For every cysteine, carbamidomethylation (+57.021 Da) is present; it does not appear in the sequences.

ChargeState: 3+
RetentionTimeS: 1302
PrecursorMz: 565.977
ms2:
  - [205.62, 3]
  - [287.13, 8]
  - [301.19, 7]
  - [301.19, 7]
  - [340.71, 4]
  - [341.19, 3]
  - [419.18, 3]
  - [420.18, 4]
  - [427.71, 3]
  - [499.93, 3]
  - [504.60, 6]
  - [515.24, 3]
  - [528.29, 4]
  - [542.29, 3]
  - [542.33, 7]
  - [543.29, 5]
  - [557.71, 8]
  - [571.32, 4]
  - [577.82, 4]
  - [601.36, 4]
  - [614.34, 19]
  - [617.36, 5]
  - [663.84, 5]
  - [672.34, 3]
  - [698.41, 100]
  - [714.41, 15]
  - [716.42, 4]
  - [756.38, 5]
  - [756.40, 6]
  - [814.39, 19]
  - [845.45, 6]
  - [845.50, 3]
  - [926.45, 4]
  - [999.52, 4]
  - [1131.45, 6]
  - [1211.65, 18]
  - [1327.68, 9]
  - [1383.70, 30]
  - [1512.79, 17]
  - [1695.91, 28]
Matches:
- AIKGDGVIEDPGVNRR | 99%
Mods: none; Calculated monoisotopic mass: 1694.9064 Da; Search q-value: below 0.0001; Source protein: Outer membrane lipoprotein Blc (CCNA_03011, A0A0H3CC38); Residues: 80-95; Organism: Caulobacter vibrioides; Neutral mass: 1694.909 Da
Ions assigned: {"601.36": "y5+", "698.41": "y6+", "528.29": "y9++", "577.82": "y10++", "1211.65": "y11+", "663.84": "y12++", "1383.70": "y13+", "756.40": "y14++", "504.60": "y14+++", "542.29": "b6+", "341.19": "y6-NH3++", "1695.91": "precursor+"}

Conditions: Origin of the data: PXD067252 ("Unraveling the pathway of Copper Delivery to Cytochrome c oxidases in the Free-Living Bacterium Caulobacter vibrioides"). Species of origin: Caulobacter vibrioides NA1000. The sample: strain: NA1000; material: whole cells. Digested with trypsin. Acquisition was done on timsTOF Pro.